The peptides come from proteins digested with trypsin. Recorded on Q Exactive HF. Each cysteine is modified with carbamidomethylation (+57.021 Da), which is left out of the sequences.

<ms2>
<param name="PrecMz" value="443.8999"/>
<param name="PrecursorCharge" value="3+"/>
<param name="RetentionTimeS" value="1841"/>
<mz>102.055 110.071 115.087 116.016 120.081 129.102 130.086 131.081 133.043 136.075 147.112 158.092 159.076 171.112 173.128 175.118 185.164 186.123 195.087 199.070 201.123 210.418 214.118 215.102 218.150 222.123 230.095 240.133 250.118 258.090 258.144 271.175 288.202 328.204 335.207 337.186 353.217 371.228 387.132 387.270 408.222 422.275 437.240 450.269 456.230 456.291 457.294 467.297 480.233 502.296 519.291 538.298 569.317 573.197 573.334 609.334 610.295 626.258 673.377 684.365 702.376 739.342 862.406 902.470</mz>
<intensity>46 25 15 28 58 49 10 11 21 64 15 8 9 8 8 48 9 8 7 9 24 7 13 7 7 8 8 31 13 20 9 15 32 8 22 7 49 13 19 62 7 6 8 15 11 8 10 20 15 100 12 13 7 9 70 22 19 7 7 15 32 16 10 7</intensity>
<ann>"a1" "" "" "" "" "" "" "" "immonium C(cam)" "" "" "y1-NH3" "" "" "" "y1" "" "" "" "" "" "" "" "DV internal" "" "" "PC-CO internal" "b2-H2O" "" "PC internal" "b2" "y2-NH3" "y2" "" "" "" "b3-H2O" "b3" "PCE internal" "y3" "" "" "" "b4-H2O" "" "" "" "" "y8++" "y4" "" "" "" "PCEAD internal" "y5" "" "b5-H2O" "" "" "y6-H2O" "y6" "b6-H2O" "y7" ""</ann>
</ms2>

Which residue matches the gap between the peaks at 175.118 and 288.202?
The residue mass of leucine or isoleucine (L/I) is 113.084, which matches the gap of 113.084.

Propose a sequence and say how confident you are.
- EKIPCEADVIR 0.99

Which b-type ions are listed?
b2 and b3.